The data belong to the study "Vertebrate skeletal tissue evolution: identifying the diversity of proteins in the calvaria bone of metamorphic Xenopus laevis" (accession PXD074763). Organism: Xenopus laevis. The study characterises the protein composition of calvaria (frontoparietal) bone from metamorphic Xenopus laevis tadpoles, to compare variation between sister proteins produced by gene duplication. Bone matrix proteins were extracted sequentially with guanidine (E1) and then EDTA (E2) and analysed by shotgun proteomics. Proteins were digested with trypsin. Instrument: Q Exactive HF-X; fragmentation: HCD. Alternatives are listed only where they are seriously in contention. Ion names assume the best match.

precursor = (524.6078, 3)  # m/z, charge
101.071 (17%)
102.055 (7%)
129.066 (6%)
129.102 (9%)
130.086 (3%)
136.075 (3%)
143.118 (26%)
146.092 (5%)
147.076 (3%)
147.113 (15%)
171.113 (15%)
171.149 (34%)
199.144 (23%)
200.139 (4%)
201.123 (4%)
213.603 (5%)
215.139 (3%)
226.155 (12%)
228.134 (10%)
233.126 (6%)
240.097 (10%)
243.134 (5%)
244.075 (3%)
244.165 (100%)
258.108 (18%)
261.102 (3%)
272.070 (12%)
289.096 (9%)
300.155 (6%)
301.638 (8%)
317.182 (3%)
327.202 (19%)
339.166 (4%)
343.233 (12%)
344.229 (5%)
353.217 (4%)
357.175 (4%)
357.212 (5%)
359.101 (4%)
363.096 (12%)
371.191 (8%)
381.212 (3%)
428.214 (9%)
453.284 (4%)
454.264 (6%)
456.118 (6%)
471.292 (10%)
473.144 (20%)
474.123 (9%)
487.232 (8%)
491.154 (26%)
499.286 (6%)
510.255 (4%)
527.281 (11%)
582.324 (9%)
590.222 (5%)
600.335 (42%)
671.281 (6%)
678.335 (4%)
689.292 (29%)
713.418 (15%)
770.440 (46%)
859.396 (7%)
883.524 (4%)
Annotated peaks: y1 (147.113) | y2 (244.165) | y3 (343.233) | y4 (471.292) | y5 (600.335) | y6 (713.418) | y6 2+ (357.212) | y7 (770.440) | y8 (883.524) | b2 (199.144) | b3 (327.202) | b4 (487.232) | b6 (689.292) | b8 (859.396) | y1-H2O (129.102) | y1-NH3 (130.086) | y2-H2O (226.155) | y4-H2O (453.284) | y4-NH3 (454.264) | y5-H2O (582.324) | y12-H2O 2+ (678.335) | b6-H2O (671.281) | a2 (171.149) | int IG-CO (143.118) | int IG (171.113) | int VQ-CO (200.139) | int LE-CO (215.139) | int VQ (228.134) | int EQ-H2O (240.097) | int LE (243.134) | int EQ (258.108) | int QC(+57.02)-CO (261.102) | int QC(+57.02) (289.096) | int GLE (300.155) | int EQV-H2O (339.166) | int EQV (357.175) | int C(+57.02)SD (363.096) | int LEQ (371.191) | int GLEQ (428.214) | int QC(+57.02)SD (491.154) | imm. Q (101.071) | imm. E (102.055)
Proposed peptide: VVQC(+57.02)SDIGLEQVPK (confident)
Formula: C67H114N18O23S; Calculated monoisotopic mass: 1570.8025 Da; Share of listed intensity explained: 82%; Backbone bonds with an ion: 11 of 13; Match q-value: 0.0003; Neutral mass: 1570.802 Da; Order not fixed by the main ion series: S5-D6